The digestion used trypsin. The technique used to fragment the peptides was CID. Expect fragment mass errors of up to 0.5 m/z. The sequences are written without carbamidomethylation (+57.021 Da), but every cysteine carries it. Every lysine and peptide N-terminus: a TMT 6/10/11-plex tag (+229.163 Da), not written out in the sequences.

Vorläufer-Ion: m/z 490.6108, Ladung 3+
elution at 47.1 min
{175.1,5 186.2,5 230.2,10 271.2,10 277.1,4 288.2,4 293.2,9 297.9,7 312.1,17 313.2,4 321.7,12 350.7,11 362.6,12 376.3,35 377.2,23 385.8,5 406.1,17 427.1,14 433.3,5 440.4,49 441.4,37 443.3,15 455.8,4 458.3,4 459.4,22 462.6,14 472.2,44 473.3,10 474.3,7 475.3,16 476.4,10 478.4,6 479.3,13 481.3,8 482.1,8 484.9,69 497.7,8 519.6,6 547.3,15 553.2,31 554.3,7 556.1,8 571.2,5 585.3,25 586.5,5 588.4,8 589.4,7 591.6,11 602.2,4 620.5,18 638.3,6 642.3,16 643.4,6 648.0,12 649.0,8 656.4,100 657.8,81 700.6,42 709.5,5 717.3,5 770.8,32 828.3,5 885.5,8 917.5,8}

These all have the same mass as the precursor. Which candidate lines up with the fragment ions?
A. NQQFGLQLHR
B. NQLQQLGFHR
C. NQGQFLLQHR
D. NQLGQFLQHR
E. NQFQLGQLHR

Answer: D
The counts of b and y ions that match are 8 for A, 9 for B, 9 for C, 16 for D and 8 for E.

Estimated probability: 0.99
Matched peaks: 175.1 is y1; 312.1 is y2; 350.7 is y5^2+; 376.3 is y9^3+; 385.8 is b5^2+; 440.4 is y3; 443.3 is y7^2+; 459.4 is b6^2+; 472.2 is b2; 473.3 is b2 isotope; 484.9 is parent-H2O^3+; 553.2 is y4; 554.3 is y4 isotope; 585.3 is b3; 586.5 is b3 isotope; 642.3 is b4; 643.4 is b4 isotope; 700.6 is y5; 828.3 is y6; 885.5 is y7; 917.5 is b6